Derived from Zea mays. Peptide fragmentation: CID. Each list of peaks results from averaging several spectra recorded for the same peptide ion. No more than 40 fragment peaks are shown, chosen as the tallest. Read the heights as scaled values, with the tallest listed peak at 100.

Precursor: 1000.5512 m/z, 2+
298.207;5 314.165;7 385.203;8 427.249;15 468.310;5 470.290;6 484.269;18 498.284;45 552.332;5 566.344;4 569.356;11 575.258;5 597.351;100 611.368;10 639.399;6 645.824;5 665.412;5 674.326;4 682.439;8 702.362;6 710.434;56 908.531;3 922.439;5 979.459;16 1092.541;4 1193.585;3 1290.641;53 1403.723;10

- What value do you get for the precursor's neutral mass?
  1999.088 Da, obtained as 2 × (m/z − 1.00728).

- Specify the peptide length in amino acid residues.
  Length: 19 residues.

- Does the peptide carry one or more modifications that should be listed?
  No, nothing to report.

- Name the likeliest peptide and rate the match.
  AIIEAVLPTLGTFVDDTPK (0.99)

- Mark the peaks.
  b3 298.21, int. IEA 314.17, b4 427.25, a5 470.29, b5 498.28, a6 569.36, y5 575.26, b6 597.35, y12 2+ 645.82, y6 674.33, a7 682.44, y13 2+ 702.36, b7 710.43, b9 908.53, y8 922.44, y9 979.46, y10 1092.54, y11 1193.59, y12 1290.64, y13 1403.72

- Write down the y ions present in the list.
  y5, y6, y8, y9, y10, y11, y12 and y13.

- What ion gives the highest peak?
  You are looking at b6 at m/z 597.351, which corresponds to the first 6 residues (AIIEAV), charge 1+.

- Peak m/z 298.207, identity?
  The ion b3 gives the peak at m/z 298.207; it corresponds to the first 3 residues (AII), charge 1+.